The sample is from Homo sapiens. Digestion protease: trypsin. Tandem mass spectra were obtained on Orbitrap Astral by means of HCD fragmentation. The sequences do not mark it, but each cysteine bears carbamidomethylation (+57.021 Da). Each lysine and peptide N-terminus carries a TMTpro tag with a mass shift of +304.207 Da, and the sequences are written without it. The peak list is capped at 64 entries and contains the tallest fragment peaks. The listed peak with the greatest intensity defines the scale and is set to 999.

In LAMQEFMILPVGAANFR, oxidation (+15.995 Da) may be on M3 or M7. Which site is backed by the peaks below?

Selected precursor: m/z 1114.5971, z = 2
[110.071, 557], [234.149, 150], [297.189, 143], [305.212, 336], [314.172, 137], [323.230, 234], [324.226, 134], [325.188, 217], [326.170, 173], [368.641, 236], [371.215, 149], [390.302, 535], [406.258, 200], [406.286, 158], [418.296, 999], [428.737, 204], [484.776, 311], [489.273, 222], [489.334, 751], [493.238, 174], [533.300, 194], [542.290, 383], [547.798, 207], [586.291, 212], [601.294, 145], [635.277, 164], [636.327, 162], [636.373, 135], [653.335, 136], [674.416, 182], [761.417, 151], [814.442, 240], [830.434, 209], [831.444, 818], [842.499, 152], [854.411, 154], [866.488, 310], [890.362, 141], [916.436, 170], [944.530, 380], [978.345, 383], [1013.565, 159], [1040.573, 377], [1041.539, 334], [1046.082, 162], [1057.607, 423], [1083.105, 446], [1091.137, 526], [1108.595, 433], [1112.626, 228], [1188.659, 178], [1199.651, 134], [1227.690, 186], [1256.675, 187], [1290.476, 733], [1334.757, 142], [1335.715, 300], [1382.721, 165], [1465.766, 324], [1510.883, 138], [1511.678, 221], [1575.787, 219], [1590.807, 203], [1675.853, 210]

On the basis of b3 at 636.373, y11 at 1188.659 and y12 at 1335.715, the site that fits is M3, not M7. It sits on M3: LAM[Oxidation]QEFMILPVGAANFR.

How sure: 0.99
Assigned peaks: 418.296: b1, 831.444: y8, 489.334: b2, 390.302: a1, 1057.607: y10, 944.530: y9, 1040.573: y10-NH3, 305.212: intact tag, 1335.715: y12, 1575.787: y14-NH3, 325.188: int PVGA, 1675.853: y15-CH4SO, 1188.659: y11, 636.373: b3, 324.226: int ILP